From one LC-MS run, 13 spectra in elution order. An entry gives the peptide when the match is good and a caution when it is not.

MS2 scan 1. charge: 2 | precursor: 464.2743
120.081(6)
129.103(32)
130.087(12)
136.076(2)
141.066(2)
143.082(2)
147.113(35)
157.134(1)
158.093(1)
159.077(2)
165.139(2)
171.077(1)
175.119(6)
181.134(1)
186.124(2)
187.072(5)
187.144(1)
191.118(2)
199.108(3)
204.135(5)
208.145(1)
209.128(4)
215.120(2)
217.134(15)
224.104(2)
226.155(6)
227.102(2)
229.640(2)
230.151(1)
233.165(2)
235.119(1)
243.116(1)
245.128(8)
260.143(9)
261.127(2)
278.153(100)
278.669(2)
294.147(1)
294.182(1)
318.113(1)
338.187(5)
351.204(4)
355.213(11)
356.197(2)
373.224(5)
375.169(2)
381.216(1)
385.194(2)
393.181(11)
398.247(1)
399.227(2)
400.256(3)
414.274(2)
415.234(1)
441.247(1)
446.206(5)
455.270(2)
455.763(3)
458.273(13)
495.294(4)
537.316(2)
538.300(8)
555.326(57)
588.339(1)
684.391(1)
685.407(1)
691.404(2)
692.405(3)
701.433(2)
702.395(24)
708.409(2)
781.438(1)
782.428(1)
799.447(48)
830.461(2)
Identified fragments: 175.119 (y(1)); 458.273 (y(4)); 229.640 (y(4)++); 555.326 (y(5)); 702.395 (y(6)); 799.447 (y(7)); 226.155 (b(2)); 373.224 (b(3)); 158.093 (y(1)-NH3); 441.247 (y(4)-NH3); 537.316 (y(5)-H2O); 538.300 (y(5)-NH3); 781.438 (y(7)-H2O); 782.428 (y(7)-NH3); 208.145 (b(2)-H2O); 209.128 (b(2)-NH3); 355.213 (b(3)-H2O); 356.197 (b(3)-NH3); 455.270 (precursor-H2O++); 455.763 (precursor-NH3++); 217.134 (PF-CO internal); 245.128 (PF internal); 294.182 (PPV internal); 381.216 (PPVS internal); 120.081 (imm. F)
Match: KPFPPVSR - 90%
Mods: none
Elemental formula: C44H70N12O10
Cleavages seen: 5 of 7

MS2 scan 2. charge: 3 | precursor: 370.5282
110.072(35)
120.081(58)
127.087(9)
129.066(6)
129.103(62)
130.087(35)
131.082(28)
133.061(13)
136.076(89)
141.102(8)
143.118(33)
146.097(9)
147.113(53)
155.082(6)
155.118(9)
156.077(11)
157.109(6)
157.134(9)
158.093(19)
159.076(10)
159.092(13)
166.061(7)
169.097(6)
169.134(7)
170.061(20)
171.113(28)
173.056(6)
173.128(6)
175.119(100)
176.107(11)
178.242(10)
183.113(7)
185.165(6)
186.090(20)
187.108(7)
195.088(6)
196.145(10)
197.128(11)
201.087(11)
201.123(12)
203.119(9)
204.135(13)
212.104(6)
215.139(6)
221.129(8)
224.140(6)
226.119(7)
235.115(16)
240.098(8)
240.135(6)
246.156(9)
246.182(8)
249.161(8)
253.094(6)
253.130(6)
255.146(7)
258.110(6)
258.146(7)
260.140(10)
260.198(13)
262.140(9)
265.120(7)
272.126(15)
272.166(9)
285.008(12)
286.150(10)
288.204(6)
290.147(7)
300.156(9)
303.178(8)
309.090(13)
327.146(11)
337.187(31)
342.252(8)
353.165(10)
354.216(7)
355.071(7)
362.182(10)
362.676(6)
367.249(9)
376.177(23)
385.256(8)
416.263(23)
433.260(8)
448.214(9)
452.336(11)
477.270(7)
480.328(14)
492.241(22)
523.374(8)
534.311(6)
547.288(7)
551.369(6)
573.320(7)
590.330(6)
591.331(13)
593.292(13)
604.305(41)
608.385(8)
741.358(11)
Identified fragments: 175.119 (y(1)); 290.147 (y(2)); 448.214 (y(4)); 547.288 (y(5)); 604.305 (y(6)); 741.358 (y(7)); 159.076 (b(2)); 272.166 (b(3)); 157.109 (y(1)-H2O); 158.093 (y(1)-NH3); 362.182 (y(7)-H2O++); 362.676 (y(7)-NH3++); 131.082 (a(2)); 240.135 (VAS-H2O internal); 258.146 (VAS internal); 110.072 (imm. H)
Match: SALPHGVASDR - 95%
Mods: none
Elemental formula: C46H76N16O16
Cleavages seen: 8 of 10

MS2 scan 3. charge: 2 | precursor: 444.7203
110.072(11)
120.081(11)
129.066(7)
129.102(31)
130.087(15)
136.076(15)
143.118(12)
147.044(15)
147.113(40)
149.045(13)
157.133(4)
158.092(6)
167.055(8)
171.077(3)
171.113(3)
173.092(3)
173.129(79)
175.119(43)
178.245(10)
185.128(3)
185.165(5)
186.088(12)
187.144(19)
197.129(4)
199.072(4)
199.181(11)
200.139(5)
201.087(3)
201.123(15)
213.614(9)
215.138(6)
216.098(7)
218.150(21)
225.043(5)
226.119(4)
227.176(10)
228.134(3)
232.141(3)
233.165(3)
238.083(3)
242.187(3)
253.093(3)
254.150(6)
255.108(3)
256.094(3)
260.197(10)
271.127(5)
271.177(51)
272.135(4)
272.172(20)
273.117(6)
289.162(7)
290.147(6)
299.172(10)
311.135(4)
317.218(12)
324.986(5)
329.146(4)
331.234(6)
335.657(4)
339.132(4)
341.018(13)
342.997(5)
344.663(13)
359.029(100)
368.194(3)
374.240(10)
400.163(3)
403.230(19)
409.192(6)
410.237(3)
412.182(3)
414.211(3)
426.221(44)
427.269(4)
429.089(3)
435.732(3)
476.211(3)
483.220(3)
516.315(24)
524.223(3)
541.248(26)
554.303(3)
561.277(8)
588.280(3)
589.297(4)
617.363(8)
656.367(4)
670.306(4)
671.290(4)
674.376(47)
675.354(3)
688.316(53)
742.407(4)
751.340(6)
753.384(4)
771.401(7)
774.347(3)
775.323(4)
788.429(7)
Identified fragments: none made
Match: no reliable match

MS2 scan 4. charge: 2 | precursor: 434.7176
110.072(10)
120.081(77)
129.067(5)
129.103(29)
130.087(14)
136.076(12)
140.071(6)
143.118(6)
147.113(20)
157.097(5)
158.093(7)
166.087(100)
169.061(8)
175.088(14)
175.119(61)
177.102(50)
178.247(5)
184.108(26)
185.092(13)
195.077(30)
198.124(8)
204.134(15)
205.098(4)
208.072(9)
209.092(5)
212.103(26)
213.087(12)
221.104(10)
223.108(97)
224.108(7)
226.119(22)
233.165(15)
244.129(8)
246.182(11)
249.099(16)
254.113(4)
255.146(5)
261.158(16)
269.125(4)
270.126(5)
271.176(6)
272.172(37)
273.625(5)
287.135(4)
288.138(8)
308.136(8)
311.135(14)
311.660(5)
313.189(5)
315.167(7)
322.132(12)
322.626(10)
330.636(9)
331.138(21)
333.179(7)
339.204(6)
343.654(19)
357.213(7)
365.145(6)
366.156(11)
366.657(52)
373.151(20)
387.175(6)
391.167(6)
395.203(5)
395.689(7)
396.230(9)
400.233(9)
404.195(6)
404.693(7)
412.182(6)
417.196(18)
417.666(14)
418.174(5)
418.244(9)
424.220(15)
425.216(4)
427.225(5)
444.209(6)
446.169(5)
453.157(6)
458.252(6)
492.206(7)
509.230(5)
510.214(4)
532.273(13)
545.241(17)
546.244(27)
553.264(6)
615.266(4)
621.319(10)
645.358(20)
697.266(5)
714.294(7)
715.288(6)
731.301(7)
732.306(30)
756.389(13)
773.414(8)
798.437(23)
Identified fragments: none made
Match: not identified

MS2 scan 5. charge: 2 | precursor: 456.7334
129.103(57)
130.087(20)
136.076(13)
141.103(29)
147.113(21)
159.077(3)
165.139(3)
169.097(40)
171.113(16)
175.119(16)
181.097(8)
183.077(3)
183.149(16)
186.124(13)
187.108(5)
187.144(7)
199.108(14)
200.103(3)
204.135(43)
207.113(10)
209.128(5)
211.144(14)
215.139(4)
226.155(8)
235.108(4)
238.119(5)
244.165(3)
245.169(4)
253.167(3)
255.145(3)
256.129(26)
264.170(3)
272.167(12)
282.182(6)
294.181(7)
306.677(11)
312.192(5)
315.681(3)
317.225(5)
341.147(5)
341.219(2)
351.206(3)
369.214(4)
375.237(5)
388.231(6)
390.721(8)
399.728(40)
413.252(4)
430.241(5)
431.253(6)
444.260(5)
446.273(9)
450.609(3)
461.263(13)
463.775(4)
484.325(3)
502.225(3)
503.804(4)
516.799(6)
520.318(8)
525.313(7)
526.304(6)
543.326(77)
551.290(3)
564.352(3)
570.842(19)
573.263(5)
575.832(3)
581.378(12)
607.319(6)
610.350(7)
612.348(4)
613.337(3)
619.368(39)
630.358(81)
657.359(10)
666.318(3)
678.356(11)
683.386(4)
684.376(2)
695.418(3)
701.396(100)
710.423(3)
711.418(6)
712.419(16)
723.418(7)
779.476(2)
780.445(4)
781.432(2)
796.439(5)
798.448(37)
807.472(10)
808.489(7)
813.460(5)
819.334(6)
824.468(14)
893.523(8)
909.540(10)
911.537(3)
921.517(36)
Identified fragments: 175.119 (y(1)); 272.167 (y(2)); 444.260 (y(4)); 607.319 (y(5)); 678.356 (y(6)); 235.108 (b(2)); 255.145 (y(2)-NH3); 207.113 (a(2)); 136.076 (imm. Y)
Match: AYAYATPR - 60%
Another precursor seems to contribute: LPASPATVR [z=2] - 211.144 (b(2)); 282.182 (b(3)); 369.214 (b(4)); 375.237 (y(3)); 446.273 (y(4)); 543.326 (y(5)); 630.358 (y(6)); 701.396 (y(7)); 798.448 (y(8))

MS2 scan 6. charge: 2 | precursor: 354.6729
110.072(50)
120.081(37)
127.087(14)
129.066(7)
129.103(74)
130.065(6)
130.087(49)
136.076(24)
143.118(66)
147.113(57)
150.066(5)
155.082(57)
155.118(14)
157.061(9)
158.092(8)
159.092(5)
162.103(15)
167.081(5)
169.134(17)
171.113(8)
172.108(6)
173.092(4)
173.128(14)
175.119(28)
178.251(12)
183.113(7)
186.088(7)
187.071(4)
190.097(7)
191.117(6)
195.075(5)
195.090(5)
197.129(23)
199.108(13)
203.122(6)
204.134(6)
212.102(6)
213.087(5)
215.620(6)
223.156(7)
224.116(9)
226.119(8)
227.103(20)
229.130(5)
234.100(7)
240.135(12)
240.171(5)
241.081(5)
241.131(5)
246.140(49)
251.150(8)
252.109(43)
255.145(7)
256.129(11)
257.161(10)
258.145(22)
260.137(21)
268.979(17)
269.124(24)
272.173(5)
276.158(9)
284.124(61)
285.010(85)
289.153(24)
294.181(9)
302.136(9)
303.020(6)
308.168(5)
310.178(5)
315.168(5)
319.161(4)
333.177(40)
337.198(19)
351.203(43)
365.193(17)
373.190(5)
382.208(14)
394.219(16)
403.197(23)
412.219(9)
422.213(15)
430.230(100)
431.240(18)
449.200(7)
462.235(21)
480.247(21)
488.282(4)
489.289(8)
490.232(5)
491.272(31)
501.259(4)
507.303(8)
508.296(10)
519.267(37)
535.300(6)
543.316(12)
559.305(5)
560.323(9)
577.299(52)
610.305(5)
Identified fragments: none made
Match: no peptide assigned

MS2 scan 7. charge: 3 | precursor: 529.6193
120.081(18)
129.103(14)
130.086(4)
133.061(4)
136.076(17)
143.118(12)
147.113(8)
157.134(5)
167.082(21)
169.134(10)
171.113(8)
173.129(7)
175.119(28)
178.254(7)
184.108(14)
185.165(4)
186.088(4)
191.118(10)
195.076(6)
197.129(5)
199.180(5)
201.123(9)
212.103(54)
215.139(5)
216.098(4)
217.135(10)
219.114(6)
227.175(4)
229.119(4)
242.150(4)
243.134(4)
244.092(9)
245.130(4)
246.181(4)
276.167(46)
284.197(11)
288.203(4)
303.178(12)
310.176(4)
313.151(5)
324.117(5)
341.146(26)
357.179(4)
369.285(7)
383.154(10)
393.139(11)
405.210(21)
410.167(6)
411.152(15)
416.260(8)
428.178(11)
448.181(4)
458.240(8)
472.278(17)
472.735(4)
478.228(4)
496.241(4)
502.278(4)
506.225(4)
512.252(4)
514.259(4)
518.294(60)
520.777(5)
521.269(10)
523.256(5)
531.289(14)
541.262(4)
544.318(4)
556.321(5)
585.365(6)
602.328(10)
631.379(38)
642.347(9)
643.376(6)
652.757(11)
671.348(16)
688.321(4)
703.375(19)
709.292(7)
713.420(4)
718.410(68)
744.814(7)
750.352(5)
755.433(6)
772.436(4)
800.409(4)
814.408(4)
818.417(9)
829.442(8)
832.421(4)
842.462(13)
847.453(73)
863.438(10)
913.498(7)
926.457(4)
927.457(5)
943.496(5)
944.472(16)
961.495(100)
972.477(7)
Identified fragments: 175.119 (y(1)); 288.203 (y(2)); 416.260 (y(3)); 531.289 (y(4)); 602.328 (y(5)); 703.375 (y(6)); 832.421 (y(7)); 642.347 (b(6)); 755.433 (b(7)); 514.259 (y(4)-NH3); 814.408 (y(7)-H2O)
Match: IKGEVDLETADQLR - 90%
Mods: none
Elemental formula: C67H115N19O25
Cleavages seen: 8 of 13

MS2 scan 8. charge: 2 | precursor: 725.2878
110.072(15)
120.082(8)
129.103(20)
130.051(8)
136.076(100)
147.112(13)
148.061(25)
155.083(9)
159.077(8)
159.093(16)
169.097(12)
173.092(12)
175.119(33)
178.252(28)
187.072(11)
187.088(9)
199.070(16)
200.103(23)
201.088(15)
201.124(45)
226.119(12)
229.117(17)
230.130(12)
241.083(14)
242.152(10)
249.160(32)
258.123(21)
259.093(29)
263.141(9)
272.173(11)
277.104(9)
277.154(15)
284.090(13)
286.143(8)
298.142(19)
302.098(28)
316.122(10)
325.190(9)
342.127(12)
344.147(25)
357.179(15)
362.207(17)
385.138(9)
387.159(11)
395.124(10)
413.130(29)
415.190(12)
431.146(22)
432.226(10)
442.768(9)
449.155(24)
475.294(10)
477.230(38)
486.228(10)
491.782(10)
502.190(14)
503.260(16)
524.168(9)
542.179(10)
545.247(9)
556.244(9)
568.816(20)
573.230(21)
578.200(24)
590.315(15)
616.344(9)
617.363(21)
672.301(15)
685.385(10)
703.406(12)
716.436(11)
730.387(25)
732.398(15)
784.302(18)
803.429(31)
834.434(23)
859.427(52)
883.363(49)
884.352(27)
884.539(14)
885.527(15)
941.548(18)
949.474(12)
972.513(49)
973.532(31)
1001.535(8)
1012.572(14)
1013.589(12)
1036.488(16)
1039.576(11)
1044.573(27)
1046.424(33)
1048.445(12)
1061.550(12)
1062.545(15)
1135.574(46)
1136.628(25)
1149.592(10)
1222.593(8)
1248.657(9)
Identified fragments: 148.061 (y(1)); 277.104 (y(2)); 449.155 (y(4)); 578.200 (y(5)); 258.123 (b(2)); 387.159 (b(3)); 502.190 (b(4)); 573.230 (b(5)); 672.301 (b(6)); 130.051 (y(1)-H2O); 259.093 (y(2)-H2O); 431.146 (y(4)-H2O); 230.130 (a(2)); 159.093 (imm. W)
Match: AWEDAVAEEDGEE - 90%
Mods: none
Elemental formula: C60H84N14O28
Cleavages seen: 9 of 12
Another precursor seems to contribute: DLDASDMLIDGASK [z=2] - 147.112 (y(1)); 229.117 (b(2)); 344.147 (b(3)); 362.207 (y(4)); 477.230 (y(5)); 590.315 (y(6)); 949.474 (y(9))

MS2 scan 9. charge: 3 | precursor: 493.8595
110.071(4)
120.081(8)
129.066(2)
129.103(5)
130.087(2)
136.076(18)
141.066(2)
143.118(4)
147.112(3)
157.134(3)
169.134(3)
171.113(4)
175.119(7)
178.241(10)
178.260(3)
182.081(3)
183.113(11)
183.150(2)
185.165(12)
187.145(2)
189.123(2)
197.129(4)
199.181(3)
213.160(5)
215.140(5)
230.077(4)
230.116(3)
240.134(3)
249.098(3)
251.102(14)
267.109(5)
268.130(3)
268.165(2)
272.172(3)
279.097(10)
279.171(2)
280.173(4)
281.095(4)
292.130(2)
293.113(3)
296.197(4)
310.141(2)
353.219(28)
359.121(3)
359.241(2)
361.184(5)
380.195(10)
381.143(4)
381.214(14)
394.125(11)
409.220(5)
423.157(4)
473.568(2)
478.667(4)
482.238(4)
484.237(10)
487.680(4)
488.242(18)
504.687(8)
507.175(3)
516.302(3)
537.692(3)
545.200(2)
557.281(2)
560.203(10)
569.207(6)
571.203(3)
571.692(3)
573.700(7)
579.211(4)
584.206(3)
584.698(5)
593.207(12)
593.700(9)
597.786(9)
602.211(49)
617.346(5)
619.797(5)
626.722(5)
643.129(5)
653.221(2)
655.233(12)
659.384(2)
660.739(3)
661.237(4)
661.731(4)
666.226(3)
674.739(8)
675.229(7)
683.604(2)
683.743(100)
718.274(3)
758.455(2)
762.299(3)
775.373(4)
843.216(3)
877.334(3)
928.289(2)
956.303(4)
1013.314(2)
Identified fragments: none made
Match: none found

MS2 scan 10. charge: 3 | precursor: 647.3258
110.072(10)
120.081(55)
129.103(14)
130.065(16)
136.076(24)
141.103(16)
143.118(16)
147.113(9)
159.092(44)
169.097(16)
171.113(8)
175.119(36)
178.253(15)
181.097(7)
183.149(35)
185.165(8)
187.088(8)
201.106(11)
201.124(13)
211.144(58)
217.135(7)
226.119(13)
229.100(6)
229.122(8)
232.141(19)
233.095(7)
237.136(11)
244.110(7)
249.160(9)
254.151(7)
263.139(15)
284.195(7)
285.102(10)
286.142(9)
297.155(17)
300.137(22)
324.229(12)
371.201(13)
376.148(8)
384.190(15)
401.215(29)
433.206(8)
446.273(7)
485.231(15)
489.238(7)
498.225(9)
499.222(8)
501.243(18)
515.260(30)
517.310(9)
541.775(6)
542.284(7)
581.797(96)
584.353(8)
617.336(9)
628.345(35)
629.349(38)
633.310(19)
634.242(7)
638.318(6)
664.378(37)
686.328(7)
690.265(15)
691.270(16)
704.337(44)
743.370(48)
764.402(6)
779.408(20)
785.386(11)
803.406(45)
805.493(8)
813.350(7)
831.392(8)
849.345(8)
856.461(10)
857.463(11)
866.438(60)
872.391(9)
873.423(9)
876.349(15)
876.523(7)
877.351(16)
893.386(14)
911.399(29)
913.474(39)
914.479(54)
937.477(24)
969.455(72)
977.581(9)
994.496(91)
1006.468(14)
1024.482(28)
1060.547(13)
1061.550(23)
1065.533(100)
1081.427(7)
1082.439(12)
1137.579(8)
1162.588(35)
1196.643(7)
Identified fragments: 147.113 (y(1)); 371.201 (y(3)); 704.337 (y(6)); 803.406 (y(7)); 633.310 (b(5)); 911.399 (b(7)); 1024.482 (b(8)); 1137.579 (b(9)); 785.386 (b(13)++); 129.103 (y(1)-H2O); 686.328 (y(6)-H2O); 893.386 (b(7)-H2O); 1006.468 (b(8)-H2O); 233.095 (a(2)); 110.072 (imm. H); 120.081 (imm. F); 136.076 (imm. Y)
Match: EMFKPDYIIVAFDHSK - 85%
Mods: none
Elemental formula: C91H134N20O25S
Cleavages seen: 7 of 15
Another precursor seems to contribute: M(+15.99)HGYQGWFGLDINPER [z=3] - 175.119 (y(1)); 285.102 (b(2)); 401.215 (y(3)); 515.260 (y(4)); 628.345 (y(5)); 690.265 (b(6)); 743.370 (y(6)); 876.349 (b(7)); 913.474 (y(8)); 1060.547 (y(9))

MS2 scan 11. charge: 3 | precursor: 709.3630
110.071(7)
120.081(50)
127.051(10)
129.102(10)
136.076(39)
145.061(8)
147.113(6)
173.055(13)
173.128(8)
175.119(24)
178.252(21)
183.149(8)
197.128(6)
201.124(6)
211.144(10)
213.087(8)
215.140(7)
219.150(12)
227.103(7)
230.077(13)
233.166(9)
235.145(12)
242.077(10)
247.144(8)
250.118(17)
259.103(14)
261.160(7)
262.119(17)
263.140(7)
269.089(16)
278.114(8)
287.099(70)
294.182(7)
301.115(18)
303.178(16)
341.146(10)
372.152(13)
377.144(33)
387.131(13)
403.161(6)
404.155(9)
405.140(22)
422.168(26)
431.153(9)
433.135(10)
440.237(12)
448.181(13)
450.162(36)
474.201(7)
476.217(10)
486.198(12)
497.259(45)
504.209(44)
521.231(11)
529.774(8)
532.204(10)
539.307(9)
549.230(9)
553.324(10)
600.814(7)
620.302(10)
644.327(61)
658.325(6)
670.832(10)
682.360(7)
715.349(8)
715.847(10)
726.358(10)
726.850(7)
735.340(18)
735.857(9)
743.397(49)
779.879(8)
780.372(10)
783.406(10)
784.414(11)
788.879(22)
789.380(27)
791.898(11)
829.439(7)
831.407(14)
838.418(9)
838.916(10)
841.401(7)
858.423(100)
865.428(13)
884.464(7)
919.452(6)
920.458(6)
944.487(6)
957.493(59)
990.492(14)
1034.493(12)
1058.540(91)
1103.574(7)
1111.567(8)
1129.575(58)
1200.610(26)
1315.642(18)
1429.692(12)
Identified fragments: none made
Match: no confident match
Seems to contain ions of: DGNYVFNDAATVDVFGHQR [z=3] - 173.055 (b(2)); 175.119 (y(1)); 287.099 (b(3)); 303.178 (y(2)); 440.237 (y(3)); 450.162 (b(4)); 497.259 (y(4)); 549.230 (b(5)); 644.327 (y(5)); 743.397 (y(6)); 858.423 (y(7)); 957.493 (y(8)); 1058.540 (y(9)); 1129.575 (y(10)); 1200.610 (y(11)); 1315.642 (y(12))

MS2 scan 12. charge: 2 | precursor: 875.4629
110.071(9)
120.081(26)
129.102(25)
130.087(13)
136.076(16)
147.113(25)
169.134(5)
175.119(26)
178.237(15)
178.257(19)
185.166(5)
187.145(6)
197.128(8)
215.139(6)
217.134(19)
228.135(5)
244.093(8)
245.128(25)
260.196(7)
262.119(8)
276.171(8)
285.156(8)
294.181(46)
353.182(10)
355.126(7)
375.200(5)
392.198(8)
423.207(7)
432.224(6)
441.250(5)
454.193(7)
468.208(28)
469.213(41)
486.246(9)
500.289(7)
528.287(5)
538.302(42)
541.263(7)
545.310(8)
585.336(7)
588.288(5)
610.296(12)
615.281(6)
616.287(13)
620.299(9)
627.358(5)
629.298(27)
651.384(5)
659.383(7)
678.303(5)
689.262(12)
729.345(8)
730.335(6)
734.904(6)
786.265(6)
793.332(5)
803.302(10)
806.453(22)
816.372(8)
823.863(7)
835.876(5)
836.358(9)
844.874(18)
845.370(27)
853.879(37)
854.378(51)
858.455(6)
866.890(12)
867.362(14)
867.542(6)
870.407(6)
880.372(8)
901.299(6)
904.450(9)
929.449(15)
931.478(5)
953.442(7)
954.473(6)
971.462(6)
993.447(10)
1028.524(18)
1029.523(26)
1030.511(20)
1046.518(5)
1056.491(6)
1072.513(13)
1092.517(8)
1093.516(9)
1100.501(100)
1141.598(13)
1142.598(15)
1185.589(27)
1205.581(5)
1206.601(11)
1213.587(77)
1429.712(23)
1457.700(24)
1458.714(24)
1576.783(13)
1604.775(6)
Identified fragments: 175.119 (y(1)); 793.332 (y(7)); 880.372 (y(8)); 993.447 (y(9)); 1092.517 (y(10)); 545.310 (b(5)); 486.246 (y(4)-CH4SO); 816.372 (y(8)-CH4SO); 929.449 (y(9)-CH4SO); 1028.524 (y(10)-CH4SO); 1141.598 (y(11)-CH4SO); 528.287 (b(5)-NH3); 120.081 (imm. F); 1093.516 (y(10) M+1); 1142.598 (y(11)-CH4SO M+1)
Match: LGINFIVLSGGEPM(+15.99)MR - 25%; else LGINFIVLSGGEPMM(+15.99)R - 25%

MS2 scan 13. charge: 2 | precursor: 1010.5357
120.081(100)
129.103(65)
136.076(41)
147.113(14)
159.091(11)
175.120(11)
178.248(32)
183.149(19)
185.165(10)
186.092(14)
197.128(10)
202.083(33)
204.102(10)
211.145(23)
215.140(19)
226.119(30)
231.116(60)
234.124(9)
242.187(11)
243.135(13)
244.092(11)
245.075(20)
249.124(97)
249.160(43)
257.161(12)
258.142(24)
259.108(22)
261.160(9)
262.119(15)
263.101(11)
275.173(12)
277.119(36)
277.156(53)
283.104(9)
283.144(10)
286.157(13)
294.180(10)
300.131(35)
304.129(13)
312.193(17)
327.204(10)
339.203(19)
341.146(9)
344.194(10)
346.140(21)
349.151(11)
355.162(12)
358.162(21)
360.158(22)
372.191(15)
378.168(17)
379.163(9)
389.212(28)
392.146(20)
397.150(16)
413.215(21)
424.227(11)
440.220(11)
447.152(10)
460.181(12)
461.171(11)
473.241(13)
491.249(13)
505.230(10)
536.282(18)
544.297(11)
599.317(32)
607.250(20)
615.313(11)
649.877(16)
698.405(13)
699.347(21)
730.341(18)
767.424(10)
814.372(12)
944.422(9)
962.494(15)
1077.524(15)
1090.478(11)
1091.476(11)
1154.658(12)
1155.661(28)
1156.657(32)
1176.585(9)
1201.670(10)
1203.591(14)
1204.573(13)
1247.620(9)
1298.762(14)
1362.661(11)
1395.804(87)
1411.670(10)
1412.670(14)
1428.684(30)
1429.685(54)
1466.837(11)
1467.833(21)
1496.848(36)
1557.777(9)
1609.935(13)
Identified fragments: none made
Match: unidentified
Seems to contain ions of: EFSNFDELFTEIKPQLFEDYFNQK [z=3] - 147.113 (y(1)); 275.173 (y(2)); 277.119 (b(2)); 389.212 (y(3)); 536.282 (y(4)); 699.347 (y(5)); 814.372 (y(6)); 1090.478 (y(8)); 1428.684 (y(11))

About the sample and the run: Sample origin: Moorella thermoacetica ATCC 39073. The proteins underwent trypsin digestion. Acquired on Orbitrap Fusion Lumos with HCD.